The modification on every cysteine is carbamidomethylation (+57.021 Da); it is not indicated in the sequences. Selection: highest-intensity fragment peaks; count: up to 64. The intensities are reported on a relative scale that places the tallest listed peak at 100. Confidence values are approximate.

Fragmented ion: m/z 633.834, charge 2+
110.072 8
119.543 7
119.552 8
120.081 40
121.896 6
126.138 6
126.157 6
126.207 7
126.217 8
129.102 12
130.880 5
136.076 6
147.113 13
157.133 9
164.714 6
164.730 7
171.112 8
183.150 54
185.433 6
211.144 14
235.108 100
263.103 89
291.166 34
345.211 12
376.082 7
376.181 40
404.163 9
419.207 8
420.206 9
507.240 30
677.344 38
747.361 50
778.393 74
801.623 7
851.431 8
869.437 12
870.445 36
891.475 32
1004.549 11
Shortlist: {"DFLLTGLSESGK": "99%"}
Theoretical neutral mass: 1265.6503 Da | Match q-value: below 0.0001 | Measured neutral mass: 1265.653 Da
Matched peaks: 147.113 -> y1, 291.166 -> y3, 420.206 -> y4, 507.240 -> y5, 677.344 -> y7, 778.393 -> y8, 891.475 -> y9, 1004.549 -> y10, 263.103 -> b2, 376.181 -> b3, 129.102 -> y1-H2O, 235.108 -> a2, 171.112 -> internal GL, 120.081 -> F immonium

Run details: Sample origin: Drosophila melanogaster. Experimental condition: material: flight muscle. Enzymatic digestion was performed using trypsin. Mass spectrometer: Q Exactive HF. Fragmentation method: HCD.